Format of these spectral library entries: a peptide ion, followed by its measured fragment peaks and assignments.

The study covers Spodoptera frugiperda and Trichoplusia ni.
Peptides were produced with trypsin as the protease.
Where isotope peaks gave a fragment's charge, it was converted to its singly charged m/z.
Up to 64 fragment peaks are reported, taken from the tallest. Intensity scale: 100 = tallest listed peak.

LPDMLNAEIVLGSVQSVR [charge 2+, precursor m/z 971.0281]
110.072 7
120.081 7
129.103 5
136.076 4
147.113 5
175.119 26 y1
183.149 10 a2
185.092 4 int. PD-CO
211.144 7 b2
213.087 32 int. PD
228.134 6 int. LN
245.130 4 int. ML
262.086 5
273.088 3
299.172 5 int. LNA
315.131 5 int. NAE
326.171 34 b3
329.183 4
342.177 24
344.128 41 int. PDM
359.206 9
360.156 4
361.219 5 y3
369.119 10
381.214 13
387.130 4
429.217 24 a4
457.212 36 b4
489.279 5 y4
500.214 15
542.303 16 a5
554.226 9
570.295 5 b5
571.250 8
588.347 4 y5
625.265 6
642.290 7 int. PDMLNA
667.314 4 b6-NH3
675.381 8 y6
684.337 6 b6
727.378 4
732.400 42 y7
738.345 4 b7-NH3
754.307 5
756.449 3
771.331 7
800.462 100
826.445 7
845.485 42 y8
867.394 7 b8-NH3
884.418 9 b8
927.470 4
944.552 54 y9
953.487 7
1057.637 44 y10
1168.661 4 y11-H2O
1186.681 48 y11
1257.716 39 y12
1259.709 4
1354.731 11 y13-NH3
1371.760 66 y13
1484.842 22 y14
1615.885 8 y15
1730.908 13 y16
Conf.: 99%

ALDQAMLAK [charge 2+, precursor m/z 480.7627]
110.072 1
120.081 2
129.102 9 y1-H2O
130.086 5 y1-NH3
133.061 4
147.113 12 y1
157.134 100 a2
175.089 2 int. AM-CO
175.119 2
183.113 2
185.128 22 b2
200.103 2 int. QA
200.139 3 y2-H2O
201.123 4 y2-NH3
203.085 5 int. AM
215.139 1
217.136 1 int. ML-CO
218.150 17 y2
226.082 1
227.066 2
229.118 5 int. LD
244.093 15 int. DQ
245.131 2 int. ML
297.119 2
298.102 3
300.155 4 b3
314.116 2
315.130 40 int. DQA
316.170 7 int. AML
331.145 4 int. QAM
331.234 18 y3
357.177 2 int. LDQ
370.175 2
383.192 1
386.167 1
387.212 1
399.207 3
418.175 3
427.201 3
428.212 3 b4
429.145 3
444.227 1 int. QAML
446.170 14 int. DQAM
462.275 12 y4
498.234 1
499.253 2 b5
514.234 1
517.206 1
531.260 2
533.311 15 y5
542.229 1
559.254 5
612.276 1 b6-H2O
630.290 2 b6
643.359 3
644.344 8 y6-NH3
661.370 8 y6
720.379 2
758.390 1 y7-H2O
759.372 2 y7-NH3
776.396 32 y7
849.421 1
889.483 1 y8
Conf.: 99%

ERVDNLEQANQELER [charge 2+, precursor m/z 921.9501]
126.055 3
129.103 1
138.055 11
147.113 1
168.066 3
175.119 9 y1
184.073 14
185.165 3
186.076 2
204.087 5
226.084 1
251.114 2
269.125 3 b2-NH3
286.151 2 b2
289.162 2
333.121 2
347.138 1
351.131 7
359.265 1
369.142 13
417.246 3 y3
440.262 2
473.182 1
500.246 9 b4
531.196 2
564.191 2
572.226 2
663.260 1
788.390 1 y6
856.417 2 b7
859.429 1 y7
877.415 2
904.428 1
987.484 4 y8
1055.508 2 b9
1116.528 3 y9
1141.554 2 a10
1150.628 2
1169.546 1 b10
1229.603 2 y10
1326.632 1 y11-NH3
1343.655 8 y11
1353.704 11
1426.650 1 b12
1458.682 2 y12
1557.757 2 y13
1668.785 1 b14
1696.819 1 y14-NH3
1713.847 8 y14
1824.878 20
1842.892 100 parent
Conf.: 99%